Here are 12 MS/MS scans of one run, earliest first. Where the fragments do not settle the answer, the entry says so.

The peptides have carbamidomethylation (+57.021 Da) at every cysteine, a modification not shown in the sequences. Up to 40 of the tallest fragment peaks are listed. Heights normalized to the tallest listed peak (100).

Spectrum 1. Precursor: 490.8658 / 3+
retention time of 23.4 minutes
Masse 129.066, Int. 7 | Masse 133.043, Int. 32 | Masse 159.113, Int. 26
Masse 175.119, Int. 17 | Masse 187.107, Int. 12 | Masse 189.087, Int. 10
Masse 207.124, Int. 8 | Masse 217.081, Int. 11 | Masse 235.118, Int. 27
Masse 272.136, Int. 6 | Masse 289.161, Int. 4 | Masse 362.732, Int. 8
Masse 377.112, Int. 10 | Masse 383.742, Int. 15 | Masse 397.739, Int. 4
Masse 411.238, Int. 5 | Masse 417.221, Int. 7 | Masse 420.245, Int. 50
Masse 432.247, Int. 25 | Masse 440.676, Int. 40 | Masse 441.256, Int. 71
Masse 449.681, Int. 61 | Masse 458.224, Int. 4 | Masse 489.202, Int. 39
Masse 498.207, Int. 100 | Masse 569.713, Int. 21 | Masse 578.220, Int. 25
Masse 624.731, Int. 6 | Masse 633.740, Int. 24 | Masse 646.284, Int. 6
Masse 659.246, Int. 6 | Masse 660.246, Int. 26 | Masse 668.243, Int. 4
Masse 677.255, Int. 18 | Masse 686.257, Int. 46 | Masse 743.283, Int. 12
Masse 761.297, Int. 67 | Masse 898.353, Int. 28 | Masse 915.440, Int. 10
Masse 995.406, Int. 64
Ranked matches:
#1 VSECPHTY[Phospho]QNR [firm, 99%]
Formula: C57H88N19O23PS
Backbone bonds with an ion: 10 of 10
Measured neutral mass: 1469.576 Da
Fragment annotation: y7++ at 498.207, y5+ at 761.297, y7+ at 995.406, y6++ at 449.681, y10++ at 686.257, y6-H2O++ at 440.676, y7-H2O++ at 489.202, imm(C(cam)) at 133.043, y6+ at 898.353, int PH at 235.118, y4+ at 660.246, a2+ at 159.113, y8++ at 578.220, y9-H2O++ at 633.740, y8-NH3++ at 569.713, y10-H2O++ at 677.255, y1+ at 175.119, y5-H2O+ at 743.283, b2+ at 187.107, int SE at 217.081, int SE-CO at 189.087, int SEC at 377.112, int PH-CO at 207.124, y3+ at 417.221, y2-NH3+ at 272.136, y2+ at 289.161

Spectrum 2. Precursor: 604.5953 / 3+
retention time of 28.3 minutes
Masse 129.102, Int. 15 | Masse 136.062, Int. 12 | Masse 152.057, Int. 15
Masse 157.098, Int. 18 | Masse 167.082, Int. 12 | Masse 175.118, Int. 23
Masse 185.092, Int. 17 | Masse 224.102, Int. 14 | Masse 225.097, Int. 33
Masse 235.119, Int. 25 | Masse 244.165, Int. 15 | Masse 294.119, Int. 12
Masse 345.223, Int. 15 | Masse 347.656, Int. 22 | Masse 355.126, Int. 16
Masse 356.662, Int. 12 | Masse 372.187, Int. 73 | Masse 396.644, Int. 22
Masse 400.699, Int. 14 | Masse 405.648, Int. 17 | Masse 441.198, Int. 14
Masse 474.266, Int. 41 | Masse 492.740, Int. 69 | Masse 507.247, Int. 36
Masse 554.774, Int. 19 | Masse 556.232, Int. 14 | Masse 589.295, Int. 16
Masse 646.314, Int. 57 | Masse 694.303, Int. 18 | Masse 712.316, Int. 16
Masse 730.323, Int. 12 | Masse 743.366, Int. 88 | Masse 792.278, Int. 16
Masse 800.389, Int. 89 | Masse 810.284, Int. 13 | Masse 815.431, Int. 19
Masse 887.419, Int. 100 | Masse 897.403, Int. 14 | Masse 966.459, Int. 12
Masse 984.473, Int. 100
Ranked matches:
#1 HPS[Phospho]HSTTPSGPGDEVAR [tentative, 45%]
#2 HPSHS[Phospho]TTPSGPGDEVAR [tentative, 40%]
#3 HPSHSTT[Phospho]PSGPGDEVAR [speculative, 5%]
#4 HPSHST[Phospho]TPSGPGDEVAR [speculative, 5%]
These differ only in where the modification sits.
Measured neutral mass: 1810.764 Da
Fragment annotation (best match): y9+ at 887.419, y10+ at 984.473, y8+ at 800.389, y7+ at 743.366, y7++ at 372.187, y10++ at 492.740, y6+ at 646.314, y4+ at 474.266, int HS at 225.097, b2+ at 235.119, y1+ at 175.118, int PS-CO at 157.098, int PS at 185.092, b7-H2O++ at 405.648, y5+ at 589.295, b6-H2O++ at 355.126, y3+ at 345.223, y8++ at 400.699, b4-H3PO4+ at 441.198, b7-H2O+ at 810.284, y10-H2O+ at 966.459, b7-H3PO4+ at 730.323, int PS-H2O at 167.082

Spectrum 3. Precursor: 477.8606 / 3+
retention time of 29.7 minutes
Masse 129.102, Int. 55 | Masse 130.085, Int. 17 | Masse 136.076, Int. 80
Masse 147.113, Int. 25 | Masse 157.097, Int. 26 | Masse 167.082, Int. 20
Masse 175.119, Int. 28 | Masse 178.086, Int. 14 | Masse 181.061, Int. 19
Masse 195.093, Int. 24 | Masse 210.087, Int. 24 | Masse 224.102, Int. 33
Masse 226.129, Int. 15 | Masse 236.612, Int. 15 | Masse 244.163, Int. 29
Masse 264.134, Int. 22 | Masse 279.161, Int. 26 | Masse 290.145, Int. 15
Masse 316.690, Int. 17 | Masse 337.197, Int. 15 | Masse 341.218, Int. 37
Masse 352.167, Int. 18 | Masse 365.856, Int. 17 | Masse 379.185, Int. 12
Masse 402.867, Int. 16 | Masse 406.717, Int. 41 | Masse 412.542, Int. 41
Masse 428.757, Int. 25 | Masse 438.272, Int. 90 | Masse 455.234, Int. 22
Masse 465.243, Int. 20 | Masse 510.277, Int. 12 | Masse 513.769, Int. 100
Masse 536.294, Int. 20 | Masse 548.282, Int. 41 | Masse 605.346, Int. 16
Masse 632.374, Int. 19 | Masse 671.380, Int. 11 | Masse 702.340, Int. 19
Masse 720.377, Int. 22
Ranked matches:
#1 S[Phospho]AS[Phospho]PSVGEERPR [good, 90%]
Formula: C51H88N18O26P2
Backbone bonds with an ion: 4 of 11
Measured neutral mass: 1430.560 Da
Fragment annotation: y9++ at 513.769, y10-H3PO4++ at 548.282, y1+ at 175.119, y4++ at 279.161, y8++ at 465.243

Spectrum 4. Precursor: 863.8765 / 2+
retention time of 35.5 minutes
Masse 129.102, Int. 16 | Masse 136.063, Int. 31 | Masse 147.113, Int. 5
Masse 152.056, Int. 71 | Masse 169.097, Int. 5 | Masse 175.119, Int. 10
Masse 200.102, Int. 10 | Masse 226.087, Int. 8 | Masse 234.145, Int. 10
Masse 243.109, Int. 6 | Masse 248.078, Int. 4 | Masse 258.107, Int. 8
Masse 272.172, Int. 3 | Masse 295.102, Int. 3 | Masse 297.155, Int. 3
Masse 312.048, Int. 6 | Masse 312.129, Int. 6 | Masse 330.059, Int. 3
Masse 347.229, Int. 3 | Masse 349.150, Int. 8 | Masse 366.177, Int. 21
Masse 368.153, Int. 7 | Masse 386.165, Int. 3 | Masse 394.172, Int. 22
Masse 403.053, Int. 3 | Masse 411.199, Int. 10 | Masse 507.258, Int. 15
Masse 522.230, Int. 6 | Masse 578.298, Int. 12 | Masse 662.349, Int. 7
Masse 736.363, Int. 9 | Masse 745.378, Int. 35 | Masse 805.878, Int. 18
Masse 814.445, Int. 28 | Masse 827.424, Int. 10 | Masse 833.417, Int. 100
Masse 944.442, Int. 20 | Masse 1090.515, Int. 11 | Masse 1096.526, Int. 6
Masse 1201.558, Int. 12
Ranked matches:
#1 QNS[Phospho]VQEQPGTACLSK [firm, 99%]
Formula: C66H112N21O29PS
Backbone bonds with an ion: 9 of 14
Measured neutral mass: 1725.738 Da
Fragment annotation: y8+ at 833.417, y9-NH3+ at 944.442, y1-H2O+ at 129.102, y4+ at 507.258, y5+ at 578.298, y11-NH3+ at 1201.558, y10+ at 1090.515, y2+ at 234.145, b4-H3PO4+ at 411.199, y7+ at 736.363, int QEQ-H2O at 368.153, b2+ at 243.109, b3-H3PO4+ at 312.129, y1+ at 147.113, y3+ at 347.229, int QEQ at 386.165

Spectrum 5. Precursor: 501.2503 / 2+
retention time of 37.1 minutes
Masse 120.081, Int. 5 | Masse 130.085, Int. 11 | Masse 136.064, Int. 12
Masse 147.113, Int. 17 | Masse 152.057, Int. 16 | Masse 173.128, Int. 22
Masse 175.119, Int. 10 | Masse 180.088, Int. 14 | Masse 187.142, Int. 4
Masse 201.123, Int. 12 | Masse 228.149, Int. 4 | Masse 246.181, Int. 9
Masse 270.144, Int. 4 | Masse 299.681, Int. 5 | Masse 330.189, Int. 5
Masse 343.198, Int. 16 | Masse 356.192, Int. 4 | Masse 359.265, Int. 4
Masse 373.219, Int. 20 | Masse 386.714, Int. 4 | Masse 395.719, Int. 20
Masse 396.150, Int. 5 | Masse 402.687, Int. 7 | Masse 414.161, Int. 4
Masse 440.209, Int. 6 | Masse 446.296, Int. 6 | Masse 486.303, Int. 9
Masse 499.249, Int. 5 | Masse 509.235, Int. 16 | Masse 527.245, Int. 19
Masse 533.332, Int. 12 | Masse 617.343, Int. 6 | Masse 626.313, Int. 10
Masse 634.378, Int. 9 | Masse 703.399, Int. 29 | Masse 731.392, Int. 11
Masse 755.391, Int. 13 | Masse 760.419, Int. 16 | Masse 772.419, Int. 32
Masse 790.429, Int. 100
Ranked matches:
#1 ISS[Phospho]TSSLVK [firm, 98%]
Formula: C39H73N10O18P
Backbone bonds with an ion: 7 of 8
Measured neutral mass: 1000.486 Da
Fragment annotation: y8-H3PO4+ at 790.429, y7-H3PO4+ at 703.399, a2+ at 173.128, y8-H3PO4++ at 395.719, y1+ at 147.113, y5+ at 533.332, b2+ at 201.123, y1-NH3+ at 130.085, y2+ at 246.181, y6+ at 634.378, y4+ at 446.296, b3-H3PO4+ at 270.144, y3+ at 359.265

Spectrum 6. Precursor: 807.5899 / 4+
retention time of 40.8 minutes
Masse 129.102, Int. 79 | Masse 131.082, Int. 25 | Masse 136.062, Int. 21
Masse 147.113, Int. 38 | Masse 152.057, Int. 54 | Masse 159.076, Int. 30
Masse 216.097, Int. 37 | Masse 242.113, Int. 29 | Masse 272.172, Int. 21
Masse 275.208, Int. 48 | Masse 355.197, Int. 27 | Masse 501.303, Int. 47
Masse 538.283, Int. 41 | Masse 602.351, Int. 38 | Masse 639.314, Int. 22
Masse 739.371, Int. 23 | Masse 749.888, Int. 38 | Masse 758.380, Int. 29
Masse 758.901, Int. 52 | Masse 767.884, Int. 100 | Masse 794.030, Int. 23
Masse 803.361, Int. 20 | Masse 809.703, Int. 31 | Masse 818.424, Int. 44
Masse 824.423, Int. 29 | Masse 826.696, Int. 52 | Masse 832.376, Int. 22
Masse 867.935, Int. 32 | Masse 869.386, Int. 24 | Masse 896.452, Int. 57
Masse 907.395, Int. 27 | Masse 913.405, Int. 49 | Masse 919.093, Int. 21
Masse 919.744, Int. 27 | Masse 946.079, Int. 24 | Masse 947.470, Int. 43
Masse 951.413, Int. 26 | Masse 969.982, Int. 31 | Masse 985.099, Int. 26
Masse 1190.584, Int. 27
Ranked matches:
#1 ASTNNES[Phospho]S[Phospho]NHSFGSLGSLSDKESETPEKK [speculative, 35%]
#2 AST[Phospho]NNES[Phospho]SNHSFGSLGSLSDKESETPEKK [speculative, 15%]
#3 ASTNNES[Phospho]SNHS[Phospho]FGSLGSLSDKESETPEKK [speculative, 15%]
#4 AST[Phospho]NNESS[Phospho]NHSFGSLGSLSDKESETPEKK [speculative, 10%]
#5 none of these [speculative, 25%]
These differ only in where the modification sits.
Measured neutral mass: 3226.330 Da
Fragment annotation (best match): y14++ at 767.884, y1-H2O+ at 129.102, y17++ at 896.452, y2+ at 275.208, y4+ at 501.303, y7+ at 818.424, y8+ at 947.470, y9++ at 538.283, y5+ at 602.351, y1+ at 147.113, int TN at 216.097, y16++ at 867.935, y18++ at 969.982, b2+ at 159.076, b3-H2O+ at 242.113, y15++ at 824.423, int PEK at 355.197, y10+ at 1190.584, a2+ at 131.082, y13++ at 739.371, y11++ at 639.314

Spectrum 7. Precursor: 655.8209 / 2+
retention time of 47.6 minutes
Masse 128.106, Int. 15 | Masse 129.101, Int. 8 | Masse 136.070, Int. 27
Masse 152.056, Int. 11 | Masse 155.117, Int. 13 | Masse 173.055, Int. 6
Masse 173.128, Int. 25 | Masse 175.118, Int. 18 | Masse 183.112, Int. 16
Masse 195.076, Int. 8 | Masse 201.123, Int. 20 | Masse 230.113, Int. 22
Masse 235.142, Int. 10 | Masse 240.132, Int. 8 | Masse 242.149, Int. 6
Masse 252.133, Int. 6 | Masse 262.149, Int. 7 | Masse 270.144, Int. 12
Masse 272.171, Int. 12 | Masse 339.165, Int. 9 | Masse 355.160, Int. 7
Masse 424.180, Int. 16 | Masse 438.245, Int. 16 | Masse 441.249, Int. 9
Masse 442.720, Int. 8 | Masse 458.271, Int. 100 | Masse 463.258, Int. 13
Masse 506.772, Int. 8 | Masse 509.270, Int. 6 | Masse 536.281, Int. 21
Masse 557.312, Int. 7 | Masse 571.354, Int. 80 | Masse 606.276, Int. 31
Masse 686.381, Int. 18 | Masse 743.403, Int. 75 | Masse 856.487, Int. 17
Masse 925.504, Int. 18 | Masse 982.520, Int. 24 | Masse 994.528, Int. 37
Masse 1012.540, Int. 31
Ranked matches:
#1 VTSS[Phospho]LGDIPVSR [good, 95%]
Formula: C52H92N15O22P
Backbone bonds with an ion: 8 of 11
Measured neutral mass: 1309.627 Da
Fragment annotation: y4+ at 458.271, y5+ at 571.354, y7+ at 743.403, y10-H3PO4+ at 1012.540, a2+ at 173.128, b2+ at 201.123, y1+ at 175.118, y9-H3PO4+ at 925.504, y6+ at 686.381, y8+ at 856.487, b2-H2O+ at 183.112, y9-H3PO4++ at 463.258, b3-H2O+ at 270.144, y4-NH3+ at 441.249, y10-H3PO4++ at 506.772, y2+ at 262.149, int GD at 173.055

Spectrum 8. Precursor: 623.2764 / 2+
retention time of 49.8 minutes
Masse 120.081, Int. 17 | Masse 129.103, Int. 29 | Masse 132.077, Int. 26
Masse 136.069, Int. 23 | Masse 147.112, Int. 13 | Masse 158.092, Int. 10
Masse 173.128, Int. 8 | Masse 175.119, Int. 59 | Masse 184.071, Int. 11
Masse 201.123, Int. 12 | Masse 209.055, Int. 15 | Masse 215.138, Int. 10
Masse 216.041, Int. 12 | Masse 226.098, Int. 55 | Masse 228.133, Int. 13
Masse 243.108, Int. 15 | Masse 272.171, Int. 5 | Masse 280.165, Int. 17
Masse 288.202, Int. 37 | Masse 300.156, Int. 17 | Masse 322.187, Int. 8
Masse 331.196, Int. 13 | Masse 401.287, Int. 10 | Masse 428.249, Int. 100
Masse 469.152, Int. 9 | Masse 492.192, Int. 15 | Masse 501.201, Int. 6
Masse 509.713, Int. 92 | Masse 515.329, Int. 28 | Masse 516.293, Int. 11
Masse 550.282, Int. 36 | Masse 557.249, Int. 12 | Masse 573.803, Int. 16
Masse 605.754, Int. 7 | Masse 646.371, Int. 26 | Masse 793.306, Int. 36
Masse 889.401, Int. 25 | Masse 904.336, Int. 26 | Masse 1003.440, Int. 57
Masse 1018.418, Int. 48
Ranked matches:
#1 NQNY[Phospho]MNILR [firm, 99%]
Formula: C49H81N16O18PS
Backbone bonds with an ion: 7 of 8
Measured neutral mass: 1244.538 Da
Fragment annotation: y1+ at 175.119, y7+ at 1003.440, y2+ at 288.202, y4+ at 515.329, y5+ at 646.371, y6+ at 889.401, b2+ at 243.108, imm(Y(ph)) at 216.041, y1-NH3+ at 158.092, y3+ at 401.287

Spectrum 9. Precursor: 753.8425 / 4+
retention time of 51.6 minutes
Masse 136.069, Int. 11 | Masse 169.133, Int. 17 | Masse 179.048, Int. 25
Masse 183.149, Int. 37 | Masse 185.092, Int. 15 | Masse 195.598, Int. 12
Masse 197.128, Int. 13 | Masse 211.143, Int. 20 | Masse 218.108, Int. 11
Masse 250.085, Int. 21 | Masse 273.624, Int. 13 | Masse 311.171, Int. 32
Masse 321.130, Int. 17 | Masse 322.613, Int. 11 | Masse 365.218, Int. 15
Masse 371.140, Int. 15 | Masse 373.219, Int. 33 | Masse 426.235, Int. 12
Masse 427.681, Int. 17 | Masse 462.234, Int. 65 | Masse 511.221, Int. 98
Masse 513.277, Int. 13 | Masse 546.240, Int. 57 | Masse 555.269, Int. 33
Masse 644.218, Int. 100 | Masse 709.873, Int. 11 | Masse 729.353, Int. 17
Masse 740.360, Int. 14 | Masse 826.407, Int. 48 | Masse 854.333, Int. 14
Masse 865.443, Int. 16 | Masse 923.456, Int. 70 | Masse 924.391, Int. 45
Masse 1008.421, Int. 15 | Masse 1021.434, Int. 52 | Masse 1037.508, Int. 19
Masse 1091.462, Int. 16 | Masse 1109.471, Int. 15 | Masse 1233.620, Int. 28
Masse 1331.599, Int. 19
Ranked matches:
#1 HGGS[Phospho]PQPLATTPLSQEPVNPPSEAS[Phospho]PTR [good, 90%]
Formula: C122H196N36O49P2
Backbone bonds with an ion: 7 of 27
Measured neutral mass: 3011.341 Da
Fragment annotation: b6+ at 644.218, y9++ at 511.221, y9-H3PO4+ at 923.456, y9-H3PO4++ at 462.234, b6-H3PO4+ at 546.240, y9+ at 1021.434, y8-H3PO4+ at 826.407, y8+ at 924.391, int PL-CO at 183.149, y3+ at 373.219, int PVN at 311.171, y12-H3PO4+ at 1233.620, int PL at 211.143, y12+ at 1331.599, y10-H3PO4+ at 1037.508, b4-H3PO4+ at 321.130, int PV-CO at 169.133, parent-H3PO4++++ at 729.353, b8++ at 427.681, b11-H2O+ at 1109.471, b7++ at 371.140, int PS at 185.092, b10-H2O+ at 1008.421, b6-H3PO4++ at 273.624, int PV at 197.128, y5-H3PO4+ at 513.277, int PLSQ at 426.235, b6++ at 322.613

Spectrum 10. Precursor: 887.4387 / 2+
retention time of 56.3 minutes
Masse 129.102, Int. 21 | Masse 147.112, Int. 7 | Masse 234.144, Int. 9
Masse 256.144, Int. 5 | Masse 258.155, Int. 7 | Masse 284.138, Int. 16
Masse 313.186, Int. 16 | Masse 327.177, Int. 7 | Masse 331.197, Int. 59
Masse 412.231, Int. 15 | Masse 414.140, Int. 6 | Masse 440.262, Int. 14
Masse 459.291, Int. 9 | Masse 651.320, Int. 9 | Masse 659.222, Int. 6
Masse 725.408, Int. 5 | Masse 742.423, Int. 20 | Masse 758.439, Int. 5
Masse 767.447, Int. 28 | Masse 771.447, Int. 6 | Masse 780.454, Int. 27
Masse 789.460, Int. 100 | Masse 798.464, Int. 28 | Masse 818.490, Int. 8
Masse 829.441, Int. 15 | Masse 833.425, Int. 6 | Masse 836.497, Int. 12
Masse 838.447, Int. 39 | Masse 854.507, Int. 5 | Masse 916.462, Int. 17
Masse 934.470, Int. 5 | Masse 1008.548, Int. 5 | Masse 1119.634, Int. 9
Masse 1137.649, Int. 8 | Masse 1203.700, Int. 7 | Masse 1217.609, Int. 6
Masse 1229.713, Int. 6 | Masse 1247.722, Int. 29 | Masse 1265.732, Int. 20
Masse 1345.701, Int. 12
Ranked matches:
#1 RTS[Phospho]IIS[Phospho]LTPWKPSK [fair, 65%]
#2 RTS[Phospho]IISLT[Phospho]PWKPSK [speculative, 30%]
These differ only in where the modification sits.
Measured neutral mass: 1772.863 Da
Fragment annotation (best match): y3+ at 331.197, parent-H3PO4++ at 838.447, y1-H2O+ at 129.102, y6+ at 742.423, y3-H2O+ at 313.186, int PWK at 412.231, b4-H3PO4+ at 440.262, b11-H3PO4+ at 1345.701, y4+ at 459.291, y2+ at 234.144, b5+ at 651.320, y1+ at 147.112, b3-H3PO4+ at 327.177, b2+ at 258.155, b10-H3PO4+ at 1217.609, b7-H3PO4+ at 833.425, b8-H3PO4+ at 934.470

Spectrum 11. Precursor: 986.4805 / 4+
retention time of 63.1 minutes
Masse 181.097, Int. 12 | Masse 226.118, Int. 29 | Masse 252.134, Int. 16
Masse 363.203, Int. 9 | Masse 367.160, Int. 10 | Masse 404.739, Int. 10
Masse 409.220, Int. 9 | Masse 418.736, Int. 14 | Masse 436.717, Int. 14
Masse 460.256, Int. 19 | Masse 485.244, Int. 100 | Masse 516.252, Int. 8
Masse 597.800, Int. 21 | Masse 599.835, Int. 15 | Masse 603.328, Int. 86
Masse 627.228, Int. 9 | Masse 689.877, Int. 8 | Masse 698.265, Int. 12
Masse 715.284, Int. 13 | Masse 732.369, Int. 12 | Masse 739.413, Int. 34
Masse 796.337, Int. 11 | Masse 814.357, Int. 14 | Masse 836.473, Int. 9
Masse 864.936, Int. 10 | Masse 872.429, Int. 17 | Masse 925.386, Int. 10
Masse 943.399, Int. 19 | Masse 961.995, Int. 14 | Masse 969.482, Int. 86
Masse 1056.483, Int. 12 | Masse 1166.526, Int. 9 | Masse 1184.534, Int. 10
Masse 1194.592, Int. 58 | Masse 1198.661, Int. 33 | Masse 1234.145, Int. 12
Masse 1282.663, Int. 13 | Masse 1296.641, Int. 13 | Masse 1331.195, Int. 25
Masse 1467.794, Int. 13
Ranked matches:
#1 QQEEEAVELQPPPPAPLS[Phospho]PPPPAPTAPQPPGDPLMSR [good, 90%]
Formula: C172H269N44O58PS
Backbone bonds with an ion: 12 of 36
Measured neutral mass: 3941.893 Da
Fragment annotation: y9++ at 485.244, y5+ at 603.328, y9+ at 969.482, y11+ at 1194.592, int QP at 226.118, y27-H3PO4++ at 1331.195, y11++ at 597.800, b8+ at 943.399, int PPPPA at 460.256, y8+ at 872.429, int PPG at 252.134, y19++ at 961.995, y8++ at 436.717, b7+ at 814.357, y26-H3PO4++ at 1282.663, b6+ at 715.284, b6-NH3+ at 698.265, y25-H3PO4++ at 1234.145, y14++ at 732.369, b9+ at 1056.483, int PPGD at 367.160, y17++ at 864.936, b10+ at 1184.534, b8-H2O+ at 925.386, b10-H2O+ at 1166.526, int PPPA at 363.203, b5-NH3+ at 627.228

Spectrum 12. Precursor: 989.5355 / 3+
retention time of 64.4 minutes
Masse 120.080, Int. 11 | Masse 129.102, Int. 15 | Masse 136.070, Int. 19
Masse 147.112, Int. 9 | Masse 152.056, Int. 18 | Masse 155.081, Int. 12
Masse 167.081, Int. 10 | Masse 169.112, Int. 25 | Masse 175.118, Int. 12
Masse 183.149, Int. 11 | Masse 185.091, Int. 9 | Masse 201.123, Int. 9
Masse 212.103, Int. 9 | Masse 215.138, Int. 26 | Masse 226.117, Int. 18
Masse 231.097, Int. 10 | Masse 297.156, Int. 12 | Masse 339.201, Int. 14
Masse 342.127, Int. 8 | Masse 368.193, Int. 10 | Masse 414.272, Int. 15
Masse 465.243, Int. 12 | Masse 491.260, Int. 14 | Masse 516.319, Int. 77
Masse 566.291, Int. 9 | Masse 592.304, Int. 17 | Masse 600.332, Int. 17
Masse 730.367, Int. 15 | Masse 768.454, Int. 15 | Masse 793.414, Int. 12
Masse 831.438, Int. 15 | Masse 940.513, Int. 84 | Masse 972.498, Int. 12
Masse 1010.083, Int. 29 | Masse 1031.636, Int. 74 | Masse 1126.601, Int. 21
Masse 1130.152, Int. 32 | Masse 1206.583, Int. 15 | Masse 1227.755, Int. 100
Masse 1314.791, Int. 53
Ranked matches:
#1 TS[Phospho]PLQTPAAPGAAAGPALSPVPPVVHLTLR [speculative, 35%]
#2 TSPLQT[Phospho]PAAPGAAAGPALSPVPPVVHLTLR [speculative, 20%]
#3 none of these [tentative, 45%]
These differ only in where the modification sits.
Measured neutral mass: 2965.585 Da
Fragment annotation (best match): y11+ at 1227.755, y9++ at 516.319, y9+ at 1031.636, y12+ at 1314.791, y24++ at 1130.152, int APG at 226.117, int PLQ at 339.201, y1+ at 175.118, int AAPG at 297.156, int PAAPGA at 465.243, int PGAAA at 368.193

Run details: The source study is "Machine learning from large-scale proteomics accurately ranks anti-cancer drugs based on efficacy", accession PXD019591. Taxon: Homo sapiens. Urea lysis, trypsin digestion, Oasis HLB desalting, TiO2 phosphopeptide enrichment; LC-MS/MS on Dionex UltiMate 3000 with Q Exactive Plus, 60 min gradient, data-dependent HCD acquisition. Protease used: trypsin. Tandem mass spectra were obtained on Q Exactive Plus.